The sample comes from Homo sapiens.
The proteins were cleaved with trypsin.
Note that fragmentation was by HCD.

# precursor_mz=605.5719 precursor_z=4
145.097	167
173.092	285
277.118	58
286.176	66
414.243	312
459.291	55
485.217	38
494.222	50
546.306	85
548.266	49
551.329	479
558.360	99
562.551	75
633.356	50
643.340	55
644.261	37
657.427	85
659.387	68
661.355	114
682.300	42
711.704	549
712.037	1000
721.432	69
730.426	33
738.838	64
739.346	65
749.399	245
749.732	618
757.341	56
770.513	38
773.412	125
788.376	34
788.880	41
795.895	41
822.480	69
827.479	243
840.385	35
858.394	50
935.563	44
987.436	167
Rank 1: TALPNMDREAKEEYLVVIQAK via the M+1 peak - 0.90
Modified residues: none
Molecular formula: C106H176N28O34S
Monoisotopic mass: 2417.2624 Da
Matched intensity: 55%
Source protein: Cadherin-8 (CDH8, P55286)
Protein's organism: Homo sapiens
Observed mass: 2418.258 Da (M+1 peak)
What each peak is: a_2 (145.097), b_2 (173.092), b_3 (286.176), y_4 (459.291), y_5 (558.360), y_6 (657.427), y_18+++ (711.704), y_18+++ isotope (712.037), y_19+++ (749.399), y_19+++ isotope (749.732), y_7 (770.513)